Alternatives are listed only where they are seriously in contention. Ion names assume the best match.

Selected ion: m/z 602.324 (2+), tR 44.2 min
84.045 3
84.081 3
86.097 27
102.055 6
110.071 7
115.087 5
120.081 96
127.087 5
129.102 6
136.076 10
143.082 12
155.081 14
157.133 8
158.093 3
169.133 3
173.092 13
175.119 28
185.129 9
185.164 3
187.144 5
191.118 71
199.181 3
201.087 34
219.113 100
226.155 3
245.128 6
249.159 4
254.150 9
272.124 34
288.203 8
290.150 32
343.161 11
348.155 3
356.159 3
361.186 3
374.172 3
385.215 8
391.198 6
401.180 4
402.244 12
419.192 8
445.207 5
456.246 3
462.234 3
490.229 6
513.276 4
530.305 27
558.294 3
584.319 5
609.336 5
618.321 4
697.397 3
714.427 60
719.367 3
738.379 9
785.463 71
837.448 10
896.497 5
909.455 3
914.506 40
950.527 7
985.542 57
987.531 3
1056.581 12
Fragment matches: 84.045 (immonium E-H2O); 86.097 (immonium L/I); 102.055 (immonium E); 115.087 (internal-AA-CO); 120.081 (immonium F); 143.082 (internal-AA); 157.133 (internal-AL-CO); 158.093 (y1-NH3); 173.092 (internal-AE-CO); 175.119 (y1); 185.129 (internal-AL); 191.118 (a2); 201.087 (internal-AE); 219.113 (b2); 272.124 (internal-AAE); 288.203 (y2); 290.150 (b3); 343.161 (internal-AAEA); 385.215 (y3-NH3); 391.198 (a4); 401.180 (b4-H2O); 402.244 (y3); 419.192 (b4); 462.234 (a5); 490.229 (b5); 513.276 (y4-NH3); 530.305 (y4); 584.319 (y5-NH3); 697.397 (y6-NH3); 714.427 (y6); 785.463 (y7); 896.497 (y8-H2O); 914.506 (y8); 985.542 (y9); 1056.581 (y10)
Candidates, best first:
- FAAEALAQNLR 90%
Modified residues: none | Chemical formula: C53H86N16O16 | Intensity explained: 85% | Backbone bonds with an ion: 9 of 10 | Protein: Aldo-keto reductase [NADP+] (FRAAL2956, Q0RLK4) | Measured neutral mass: 1202.633 Da | Order taken from the database: L6-A7
Probably mixed in: GPVLVEAVTYR, 2+, precursor 602.34. Ions: 155.081 (b2); 254.150 (b3); 609.336 (y5); 738.379 (y6); 837.448 (y7); 950.527 (y8)

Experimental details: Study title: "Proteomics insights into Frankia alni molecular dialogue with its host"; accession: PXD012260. Organism: Frankia alni ACN14a. Experimental condition: strain: ACN14a. Enzymatic digestion was performed using trypsin. Data were collected on Q Exactive.